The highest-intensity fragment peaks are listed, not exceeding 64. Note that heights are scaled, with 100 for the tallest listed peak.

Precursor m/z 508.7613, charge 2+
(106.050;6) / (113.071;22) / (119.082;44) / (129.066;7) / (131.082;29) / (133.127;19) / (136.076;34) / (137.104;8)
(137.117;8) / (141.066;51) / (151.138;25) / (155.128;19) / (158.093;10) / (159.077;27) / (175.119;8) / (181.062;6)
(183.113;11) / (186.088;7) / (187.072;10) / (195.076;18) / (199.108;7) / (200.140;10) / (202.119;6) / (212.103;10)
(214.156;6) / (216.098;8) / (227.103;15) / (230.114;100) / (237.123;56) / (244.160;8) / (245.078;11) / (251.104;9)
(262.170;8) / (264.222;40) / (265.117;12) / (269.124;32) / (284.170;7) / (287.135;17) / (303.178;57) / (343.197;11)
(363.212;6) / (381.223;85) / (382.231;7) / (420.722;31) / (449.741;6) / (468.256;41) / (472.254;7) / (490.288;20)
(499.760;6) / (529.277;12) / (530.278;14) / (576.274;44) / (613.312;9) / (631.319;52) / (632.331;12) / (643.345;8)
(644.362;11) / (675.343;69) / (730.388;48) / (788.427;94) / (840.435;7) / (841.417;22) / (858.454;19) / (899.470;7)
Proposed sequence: GTQVYSPEK(+8), very strong
Elemental formula: C38[13C]6H69N9[15N]2O16; Bond coverage: 7 of 8; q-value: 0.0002; Protein: U5 small nuclear ribonucleoprotein 200 kDa helicase (SNRNP200, O75643); Residues: 830-838; Protein's organism: Homo sapiens; Observed mass: 1015.508 Da; Stretches of unproven order: G1-T2
Peak labels: 381.223 -> y3 | 631.319 -> y5 | 141.066 -> b2-H2O | 730.388 -> y6 | 468.256 -> y4 | 136.076 -> Y immonium | 269.124 -> b3-H2O | 420.722 -> y7-H2O(2+) | 131.082 -> a2 | 159.077 -> b2 | 841.417 -> y7-NH3 | 155.128 -> y1 | 858.454 -> y7 | 287.135 -> b3 | 613.312 -> y5-H2O | 137.117 -> y1-H2O | 284.170 -> y2 | 840.435 -> y7-H2O | 363.212 -> y3-H2O | 499.760 -> parent-H2O(2+)

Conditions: Sampled organism(s): Homo sapiens. Recorded for this sample: strain: HAP1; material: cells; dose: 5 µM; time: 4 hours; extract: diGly (ubiquitin remnant) peptide enrichment. Protease: trypsin. Run on Q Exactive Plus, fragmented with HCD.